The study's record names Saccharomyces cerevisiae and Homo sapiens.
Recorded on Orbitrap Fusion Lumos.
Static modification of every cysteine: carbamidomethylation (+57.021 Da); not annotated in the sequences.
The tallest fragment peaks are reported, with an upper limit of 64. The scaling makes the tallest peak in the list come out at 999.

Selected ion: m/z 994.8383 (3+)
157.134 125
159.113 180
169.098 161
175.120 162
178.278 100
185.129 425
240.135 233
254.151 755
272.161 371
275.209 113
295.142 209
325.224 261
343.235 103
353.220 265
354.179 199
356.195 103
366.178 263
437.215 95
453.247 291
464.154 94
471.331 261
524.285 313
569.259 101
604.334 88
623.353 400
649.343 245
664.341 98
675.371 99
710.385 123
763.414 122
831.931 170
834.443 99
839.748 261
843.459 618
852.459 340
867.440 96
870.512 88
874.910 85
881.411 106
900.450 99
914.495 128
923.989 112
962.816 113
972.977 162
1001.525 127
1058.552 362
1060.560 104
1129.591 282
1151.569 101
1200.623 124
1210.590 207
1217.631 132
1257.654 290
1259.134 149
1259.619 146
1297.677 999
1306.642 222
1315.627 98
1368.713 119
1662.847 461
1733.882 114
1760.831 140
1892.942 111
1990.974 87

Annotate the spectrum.
y2: 275.209
y5: 604.334
y6: 675.371
y8: 843.459
y9: 914.495
y10: 1001.525
y11: 1058.552
y12: 1129.591
y13: 1200.623
y14: 1297.677
y14^2: 649.343
y15: 1368.713
y19: 1760.831
y30^2: 1306.642
b2: 185.129
b3: 272.161
y19-98: 1662.847
y19-98^2: 831.931
y20-98: 1733.882
y20-98^2: 867.440
y30-98^2: 1257.654
b3-18: 254.151
b4-18: 353.220
a2: 157.134
internal PA: 169.098
internal AAP: 240.135
internal PAGGA: 354.179
internal PAGGAV: 453.247
internal PGS(ph)AA: 464.154
internal PAAAEE: 569.259

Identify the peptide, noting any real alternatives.
- LASVPAGGAVAVSAAPGS(ph)AAPAAGSAPAAAEEKK (confidence 0.99)

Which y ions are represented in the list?
y2, y5, y6, y8, y9, y10, y11, y12, y13, y14, y15, y19 and y30.